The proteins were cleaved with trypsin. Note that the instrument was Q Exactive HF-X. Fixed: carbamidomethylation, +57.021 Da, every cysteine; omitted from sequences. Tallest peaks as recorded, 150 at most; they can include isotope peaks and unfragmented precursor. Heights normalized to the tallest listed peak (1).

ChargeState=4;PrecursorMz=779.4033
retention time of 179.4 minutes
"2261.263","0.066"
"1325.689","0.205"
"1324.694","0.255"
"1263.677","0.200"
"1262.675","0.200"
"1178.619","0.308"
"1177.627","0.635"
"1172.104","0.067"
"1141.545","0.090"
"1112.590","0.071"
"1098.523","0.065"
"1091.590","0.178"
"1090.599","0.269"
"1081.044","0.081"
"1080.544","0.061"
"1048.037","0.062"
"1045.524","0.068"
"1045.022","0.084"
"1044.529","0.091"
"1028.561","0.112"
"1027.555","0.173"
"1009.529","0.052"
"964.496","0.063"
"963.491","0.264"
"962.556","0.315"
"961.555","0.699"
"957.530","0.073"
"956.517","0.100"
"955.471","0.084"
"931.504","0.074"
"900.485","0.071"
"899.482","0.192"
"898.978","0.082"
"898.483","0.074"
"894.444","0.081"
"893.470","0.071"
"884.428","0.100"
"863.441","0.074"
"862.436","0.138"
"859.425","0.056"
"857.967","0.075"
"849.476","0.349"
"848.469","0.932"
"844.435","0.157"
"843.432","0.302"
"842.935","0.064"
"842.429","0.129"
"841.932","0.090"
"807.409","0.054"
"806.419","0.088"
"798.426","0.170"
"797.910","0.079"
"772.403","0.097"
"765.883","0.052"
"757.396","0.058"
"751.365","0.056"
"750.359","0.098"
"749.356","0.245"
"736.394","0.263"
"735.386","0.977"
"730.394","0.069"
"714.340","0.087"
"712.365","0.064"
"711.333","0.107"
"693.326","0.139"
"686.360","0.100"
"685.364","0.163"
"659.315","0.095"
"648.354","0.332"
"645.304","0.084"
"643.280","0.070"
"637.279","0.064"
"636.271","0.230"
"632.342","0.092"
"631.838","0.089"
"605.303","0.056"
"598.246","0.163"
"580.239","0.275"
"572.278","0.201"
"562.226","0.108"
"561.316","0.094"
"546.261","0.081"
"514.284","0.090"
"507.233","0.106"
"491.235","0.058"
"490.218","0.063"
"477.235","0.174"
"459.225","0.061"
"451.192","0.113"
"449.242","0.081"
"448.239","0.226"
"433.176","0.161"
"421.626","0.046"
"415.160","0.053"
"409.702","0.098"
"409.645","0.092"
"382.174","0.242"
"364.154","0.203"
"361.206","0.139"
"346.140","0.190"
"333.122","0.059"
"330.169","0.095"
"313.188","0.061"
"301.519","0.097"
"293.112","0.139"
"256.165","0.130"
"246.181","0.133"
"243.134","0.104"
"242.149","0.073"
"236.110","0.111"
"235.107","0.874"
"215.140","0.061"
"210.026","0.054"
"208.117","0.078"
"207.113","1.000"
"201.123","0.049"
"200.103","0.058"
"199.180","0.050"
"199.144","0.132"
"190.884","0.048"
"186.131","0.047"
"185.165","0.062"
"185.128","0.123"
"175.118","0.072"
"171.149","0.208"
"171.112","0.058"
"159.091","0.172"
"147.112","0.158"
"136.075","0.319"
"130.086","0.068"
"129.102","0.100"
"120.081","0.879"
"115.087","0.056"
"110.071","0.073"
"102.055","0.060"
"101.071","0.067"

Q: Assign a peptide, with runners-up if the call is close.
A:
1) VVGAGM[+15.9949]AGLAIAYELAQIGHNVTILEM[+15.9949]QGR (99%)

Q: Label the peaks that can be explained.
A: imm Q = 101.071, imm E = 102.055, imm H = 110.071, imm Y = 136.075, a2 = 171.149, y1 = 175.118, b2 = 199.144, b3 = 256.165, y4 = 507.233, y5-64 = 572.278, y5 = 636.271, y5 isotope = 637.279, b8 = 659.315, y6-64 = 685.364, y6 = 749.356, y6 isotope = 750.359, y6 2nd isotope = 751.365, b9 = 772.403, y14-17^2 = 797.910, y14^2 = 806.419, y15^2 = 841.932, y15^2 isotope = 842.429, y15^2 2nd isotope = 842.935, b10 = 843.432, b10 isotope = 844.435, y7 = 862.436, y7 isotope = 863.441, y16^2 = 898.483, y16^2 isotope = 898.978, b11 = 956.517, y8 = 963.491, y8 isotope = 964.496, b12-18 = 1009.529, b12 = 1027.555, b12 isotope = 1028.561, y18^2 = 1044.529, y18^2 isotope = 1045.022, y18^2 2nd isotope = 1045.524, y21^2 = 1172.104

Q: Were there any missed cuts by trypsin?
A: There are none.

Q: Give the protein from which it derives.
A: Amine oxidase domain-containing protein (DPMN_036976, A0A9D4MCL2, Dreissena polymorpha), residues 91 to 120 (not unique: other genes encoding it, 1).

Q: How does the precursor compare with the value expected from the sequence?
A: Error in ppm: -5.2 (calculated m/z 779.4073).

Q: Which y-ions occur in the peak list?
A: y1, y4, y5, y6, y7, y8, y14, y15, y16, y18 and y21.